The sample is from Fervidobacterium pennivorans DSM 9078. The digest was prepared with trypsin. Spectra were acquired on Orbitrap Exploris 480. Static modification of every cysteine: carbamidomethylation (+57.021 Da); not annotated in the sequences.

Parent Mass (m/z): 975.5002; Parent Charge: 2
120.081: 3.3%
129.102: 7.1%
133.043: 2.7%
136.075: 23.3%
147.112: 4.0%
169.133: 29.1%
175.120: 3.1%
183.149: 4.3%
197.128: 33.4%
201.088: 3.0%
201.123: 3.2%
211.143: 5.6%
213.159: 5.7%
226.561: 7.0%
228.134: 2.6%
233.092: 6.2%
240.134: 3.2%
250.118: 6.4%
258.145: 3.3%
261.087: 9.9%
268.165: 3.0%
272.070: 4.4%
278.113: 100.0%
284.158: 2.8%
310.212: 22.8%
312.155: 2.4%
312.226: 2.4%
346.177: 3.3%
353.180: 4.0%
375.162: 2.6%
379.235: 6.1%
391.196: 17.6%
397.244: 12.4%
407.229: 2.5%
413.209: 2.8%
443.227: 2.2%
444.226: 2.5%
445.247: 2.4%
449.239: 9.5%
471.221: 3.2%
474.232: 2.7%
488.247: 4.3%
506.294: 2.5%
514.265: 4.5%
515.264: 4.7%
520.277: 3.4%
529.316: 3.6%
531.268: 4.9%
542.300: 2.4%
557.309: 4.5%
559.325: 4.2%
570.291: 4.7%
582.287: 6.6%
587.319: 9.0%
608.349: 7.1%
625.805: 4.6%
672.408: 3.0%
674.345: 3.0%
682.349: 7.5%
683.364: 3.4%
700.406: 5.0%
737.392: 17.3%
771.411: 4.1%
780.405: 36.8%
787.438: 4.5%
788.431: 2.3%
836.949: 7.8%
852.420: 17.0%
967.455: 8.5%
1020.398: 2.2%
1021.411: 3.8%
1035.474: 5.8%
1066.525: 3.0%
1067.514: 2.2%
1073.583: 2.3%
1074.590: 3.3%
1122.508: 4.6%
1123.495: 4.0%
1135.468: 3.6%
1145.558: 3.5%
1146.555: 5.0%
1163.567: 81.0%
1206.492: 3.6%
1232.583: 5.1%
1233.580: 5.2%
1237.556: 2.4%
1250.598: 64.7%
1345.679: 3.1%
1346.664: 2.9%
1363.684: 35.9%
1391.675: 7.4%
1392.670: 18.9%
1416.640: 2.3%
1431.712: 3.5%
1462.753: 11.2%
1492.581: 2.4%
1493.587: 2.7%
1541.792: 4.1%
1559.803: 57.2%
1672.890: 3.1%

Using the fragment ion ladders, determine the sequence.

The neutral mass is 1948.986 Da for the 2+ precursor at m/z 975.5002.

Stepping through the y ions from the C-terminus, beginning from water plus a proton (19.018):
y1 147.112: +128.094 = K
y? 608.349: +461.237 = a gap of unknown composition
y? 737.392: +129.043 = E
y? 852.420: +115.028 = D
y? 967.455: +115.035 = D
y? 1066.525: +99.070 = V
y? 1163.567: +97.042 = P
y? 1250.598: +87.031 = S
y? 1363.684: +113.086 = L/I
y? 1462.753: +99.069 = V
y? 1559.803: +97.050 = P
y? 1672.890: +113.087 = L/I
Subtracting the last y ion from MH+: 277.10 = a gap that fits N + Y (order open)

Starting from a proton (1.007), the b series reads from the N-terminus:
b2 278.113: +277.106 = a gap that fits N + Y (order open)
b3 391.196: +113.083 = L/I
b4 488.247: +97.051 = P
b5 587.319: +99.072 = V
b6 700.406: +113.087 = L/I
b7 787.438: +87.032 = S

From these steps alone: [277.106]LPVLSPVDDE[461.237]K. L is written for L/I.

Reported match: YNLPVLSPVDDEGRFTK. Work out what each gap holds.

277.106 Da is YN, whose residues add up to 277.106.
461.237 Da is GRFT, whose residues add up to 461.239.
The peptide's calculated mass is 1948.989 Da.

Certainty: firm, 99%
Identified fragments:
  147.11 y1
  608.35 y5
  737.39 y6
  852.42 y7
  967.46 y8
  1066.53 y9
  1163.57 y10
  582.29 y10++
  1250.60 y11
  625.81 y11++
  1363.68 y12
  682.35 y12++
  1462.75 y13
  1559.80 y14
  780.41 y14++
  1672.89 y15
  836.95 y15++
  278.11 b2
  391.20 b3
  488.25 b4
  587.32 b5
  700.41 b6
  787.44 b7
  129.10 y1-H2O
  1145.56 y10-H2O
  1232.58 y11-H2O
  1233.58 y11-NH3
  1345.68 y12-H2O
  1346.66 y12-NH3
  1541.79 y14-H2O
  261.09 b2-NH3
  471.22 b4-NH3
  570.29 b5-NH3
  250.12 a2
  559.33 a5
  672.41 a6
  169.13 int. PV-CO
  183.15 int. LP-CO
  197.13 int. PV
  201.12 int. LS
  211.14 int. LP
  213.16 int. VL
  228.13 int. NL
  284.16 int. SPV
  310.21 int. LPV
  312.16 int. PVD
  397.24 int. PVLS
  120.08 imm(F)
  136.08 imm(Y)